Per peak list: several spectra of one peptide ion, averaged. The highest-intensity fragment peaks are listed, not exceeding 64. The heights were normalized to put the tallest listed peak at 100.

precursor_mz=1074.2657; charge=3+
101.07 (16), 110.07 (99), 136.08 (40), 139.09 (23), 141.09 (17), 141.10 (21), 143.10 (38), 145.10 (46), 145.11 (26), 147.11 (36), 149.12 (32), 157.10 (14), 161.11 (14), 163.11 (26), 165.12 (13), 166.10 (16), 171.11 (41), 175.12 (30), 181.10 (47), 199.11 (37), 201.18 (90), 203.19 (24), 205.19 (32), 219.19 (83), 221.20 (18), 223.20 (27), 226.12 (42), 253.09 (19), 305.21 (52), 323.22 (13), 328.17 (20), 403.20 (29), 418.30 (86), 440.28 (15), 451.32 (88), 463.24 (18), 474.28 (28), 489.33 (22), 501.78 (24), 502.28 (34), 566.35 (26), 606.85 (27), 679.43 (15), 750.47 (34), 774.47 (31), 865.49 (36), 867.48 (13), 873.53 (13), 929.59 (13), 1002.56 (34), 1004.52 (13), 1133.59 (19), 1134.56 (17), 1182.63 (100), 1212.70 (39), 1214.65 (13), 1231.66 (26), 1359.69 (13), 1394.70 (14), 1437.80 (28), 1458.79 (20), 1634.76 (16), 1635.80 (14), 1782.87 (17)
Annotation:
ion	m/z
y1 +R	175.12
y7	867.48
y10 +PFA	1182.63
b1 +(+304.21)-I	418.30
b2 +A	489.33
b5 +GLD	774.47
b6 +V	873.53
b10	1231.66
b11 +Y	1394.70
immonium H	110.07
immonium Y	136.08
tag ion	305.21
Candidate: (+304.21)-IAGLDVGADDYLVK(+304.21)PFALEELHAR
Reliability: 90%
Alternatives: none
Molecular formula: C133[13C]14H234N36[15N]2O42 | Calculated monoisotopic mass: 3219.7753 Da | Intensity explained: 27% | Bond coverage: 9 of 23 | From protein: Transcriptional regulatory protein BasR (basR, P30843) | Order not fixed by the main ion series: G3-D5, G7-D10, L12-K14, P15-A17, L18-A23

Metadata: Sample: Escherichia coli. The method of fragmentation was HCD.